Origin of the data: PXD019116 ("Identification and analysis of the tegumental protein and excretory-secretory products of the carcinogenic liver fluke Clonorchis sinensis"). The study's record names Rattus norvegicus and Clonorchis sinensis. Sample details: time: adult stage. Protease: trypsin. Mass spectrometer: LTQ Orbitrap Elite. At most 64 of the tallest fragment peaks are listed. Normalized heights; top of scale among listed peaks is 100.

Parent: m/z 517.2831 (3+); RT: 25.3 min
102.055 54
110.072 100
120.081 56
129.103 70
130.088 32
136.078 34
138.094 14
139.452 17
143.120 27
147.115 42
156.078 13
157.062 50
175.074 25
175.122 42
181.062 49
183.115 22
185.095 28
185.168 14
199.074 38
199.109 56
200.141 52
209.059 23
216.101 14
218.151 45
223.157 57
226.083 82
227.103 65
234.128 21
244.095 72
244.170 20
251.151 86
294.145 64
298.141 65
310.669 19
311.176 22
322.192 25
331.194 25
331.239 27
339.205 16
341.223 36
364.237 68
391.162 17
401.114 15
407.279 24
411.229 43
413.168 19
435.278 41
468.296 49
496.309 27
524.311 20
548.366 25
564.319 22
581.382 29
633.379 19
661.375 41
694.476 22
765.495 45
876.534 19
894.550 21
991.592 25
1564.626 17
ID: ENISDPEALLHIAK [high, 99%]
Calculated mass: 1548.8148 Da
Mass error: +8.2 ppm
Intensity explained: 52%
Cleavages seen: 10 of 13
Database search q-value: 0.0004
Fragment matches: 147.115 = y1; 218.151 = y2; 331.239 = y3; 468.296 = y4; 581.382 = y5; 694.476 = y6; 765.495 = y7; 894.550 = y8; 991.592 = y9; 496.309 = y9++; 244.095 = b2; 129.103 = y1-H2O; 130.088 = y1-NH3; 200.141 = y2-H2O; 876.534 = y8-H2O; 226.083 = b2-H2O; 102.055 = a1; 216.101 = a2; 298.141 = internal-PEA; 322.192 = internal-HIA; 364.237 = internal-LLH; 411.229 = internal-PEAL; 413.168 = internal-DPEA; 435.278 = internal-ALLH; 524.311 = internal-PEALL; 661.375 = internal-PEALLH; 110.072 = imm. H